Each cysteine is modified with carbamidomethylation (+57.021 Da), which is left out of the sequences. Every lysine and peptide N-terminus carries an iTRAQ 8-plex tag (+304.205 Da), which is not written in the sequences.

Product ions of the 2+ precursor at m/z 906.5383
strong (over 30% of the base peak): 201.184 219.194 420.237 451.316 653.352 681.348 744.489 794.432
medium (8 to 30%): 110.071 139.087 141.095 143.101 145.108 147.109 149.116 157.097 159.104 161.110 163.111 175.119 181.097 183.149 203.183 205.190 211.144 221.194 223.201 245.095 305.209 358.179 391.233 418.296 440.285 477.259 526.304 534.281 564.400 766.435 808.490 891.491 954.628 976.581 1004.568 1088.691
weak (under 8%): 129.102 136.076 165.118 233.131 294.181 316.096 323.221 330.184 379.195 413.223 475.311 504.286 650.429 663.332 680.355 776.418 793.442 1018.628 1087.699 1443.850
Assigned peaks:
451.316 y1 +K
564.400 y2 +I
808.490 y4 +PM(+15.99)
1018.628 y6 +PL
420.237 b1 +N(+0.98)
477.259 b2 +G
534.281 b3 +G
681.348 b4 +F
794.432 b5 +I
891.491 b6 +P
1004.568 b7 +L
744.489 y4-CH4SO
954.628 y6-CH4SO
663.332 b4-H2O
776.418 b5-H2O
653.352 a4
766.435 a5
358.179 LPM(+15.99) internal
305.209 whole tag
Leading candidate: N(+0.98)GGFIPLPM(+15.99)IK - 0.99
PTMs: deamidation on N1 and oxidation on M9
Elemental formula: C70[13C]14H138N18[15N]2O21S
Monoisotopic mass: 1811.0477 Da
Precursor error: +7.9 ppm
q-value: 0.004
Protein: UDP-Glucose-Pyrophosphorylase/Phosphoglucomutase (UGP/PGM, B7GE51)
Location: 302-312
Protein's organism: Phaeodactylum tricornutum
Stretches of unproven order: P8-M9

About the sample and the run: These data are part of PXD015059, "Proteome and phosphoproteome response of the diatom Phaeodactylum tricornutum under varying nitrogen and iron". This one is from Phaeodactylum tricornutum. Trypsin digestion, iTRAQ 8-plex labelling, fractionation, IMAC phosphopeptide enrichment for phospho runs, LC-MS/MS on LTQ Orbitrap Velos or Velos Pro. Experimental condition: material: cells. Proteolysis was carried out with trypsin. The instrument used was LTQ Orbitrap Velos.